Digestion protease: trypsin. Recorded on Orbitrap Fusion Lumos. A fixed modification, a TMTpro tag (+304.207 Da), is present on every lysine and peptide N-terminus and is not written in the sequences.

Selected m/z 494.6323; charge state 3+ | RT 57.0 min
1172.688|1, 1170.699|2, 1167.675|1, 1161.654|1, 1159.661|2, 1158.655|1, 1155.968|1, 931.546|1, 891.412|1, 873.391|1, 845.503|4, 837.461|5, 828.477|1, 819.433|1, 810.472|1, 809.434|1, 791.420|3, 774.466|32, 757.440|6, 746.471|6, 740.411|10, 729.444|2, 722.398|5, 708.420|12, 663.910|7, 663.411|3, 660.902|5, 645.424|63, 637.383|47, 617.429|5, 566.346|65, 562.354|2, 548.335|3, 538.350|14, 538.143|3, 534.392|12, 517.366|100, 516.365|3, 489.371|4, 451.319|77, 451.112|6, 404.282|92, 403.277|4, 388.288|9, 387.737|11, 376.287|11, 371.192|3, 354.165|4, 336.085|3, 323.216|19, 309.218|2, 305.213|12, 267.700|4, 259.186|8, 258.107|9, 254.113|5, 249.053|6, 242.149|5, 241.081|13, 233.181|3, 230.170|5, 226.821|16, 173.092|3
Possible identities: {"VLQEAADK": "99%"}
Theoretical neutral mass: 1480.8746 Da | Bonds covered: 7 of 7 | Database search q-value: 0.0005 | Observed mass: 1480.875 Da | Order not shown by the fragments: none
Peak labels: {"y1": 451.319, "y2": 566.346, "y3": 637.383, "y4": 708.420, "y5": 837.461, "b1": 404.282, "b2": 517.366, "b3": 645.424, "b4": 774.466, "b5": 845.503, "y2-H2O": 548.335, "b4-NH3": 757.440, "b5-NH3": 828.477, "a1": 376.287, "a2": 489.371, "a3": 617.429, "a4": 746.471, "int(LQ)": 242.149, "int(QE)": 258.107, "int(LQE)": 371.192, "tag ion": 305.213}